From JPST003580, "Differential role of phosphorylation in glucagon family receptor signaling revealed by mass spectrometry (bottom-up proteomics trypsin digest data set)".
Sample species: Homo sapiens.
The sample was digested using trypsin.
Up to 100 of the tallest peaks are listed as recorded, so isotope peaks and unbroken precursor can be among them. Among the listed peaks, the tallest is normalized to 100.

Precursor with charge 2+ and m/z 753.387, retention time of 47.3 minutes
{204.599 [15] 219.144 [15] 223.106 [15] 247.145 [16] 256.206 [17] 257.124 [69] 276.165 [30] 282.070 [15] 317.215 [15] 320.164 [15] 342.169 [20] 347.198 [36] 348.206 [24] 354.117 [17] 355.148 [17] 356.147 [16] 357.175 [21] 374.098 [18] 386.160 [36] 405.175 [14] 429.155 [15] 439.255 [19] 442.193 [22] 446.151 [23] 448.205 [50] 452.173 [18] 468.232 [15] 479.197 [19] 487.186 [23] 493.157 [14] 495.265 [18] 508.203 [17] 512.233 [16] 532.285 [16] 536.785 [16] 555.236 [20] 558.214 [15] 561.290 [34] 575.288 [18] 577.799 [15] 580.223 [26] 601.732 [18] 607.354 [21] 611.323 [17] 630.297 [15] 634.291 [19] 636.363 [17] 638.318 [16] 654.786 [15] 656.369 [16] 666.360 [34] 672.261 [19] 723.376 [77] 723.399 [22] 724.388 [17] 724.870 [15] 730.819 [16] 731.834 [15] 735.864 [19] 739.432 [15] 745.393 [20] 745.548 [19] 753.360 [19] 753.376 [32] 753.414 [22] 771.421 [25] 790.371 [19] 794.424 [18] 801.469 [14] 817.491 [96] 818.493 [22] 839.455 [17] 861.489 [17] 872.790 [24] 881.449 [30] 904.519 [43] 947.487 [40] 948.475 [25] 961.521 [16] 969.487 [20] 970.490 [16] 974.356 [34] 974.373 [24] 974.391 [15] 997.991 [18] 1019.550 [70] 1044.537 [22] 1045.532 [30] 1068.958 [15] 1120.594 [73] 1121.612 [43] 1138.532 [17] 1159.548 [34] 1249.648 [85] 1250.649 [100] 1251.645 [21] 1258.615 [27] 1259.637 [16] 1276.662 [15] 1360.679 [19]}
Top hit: [Carbamidomethyl]-AQETDSPLFLATR
Probability: 0.75
Lower-ranked matches: none in contention
Fragment ions: 1250.649 -> y11+i | 817.491 -> y7 | 1249.648 -> y11 | 1120.594 -> y10 | 1019.550 -> y9 | 257.124 -> b2 | 904.519 -> y8 | 386.160 -> b3 | 347.198 -> y3 | 1159.548 -> b10 | 753.376 -> p^2 | 276.165 -> y2 | 818.493 -> y7+i | 1251.645 -> y11+2i | 607.354 -> y5 | 1360.679 -> y12-NH3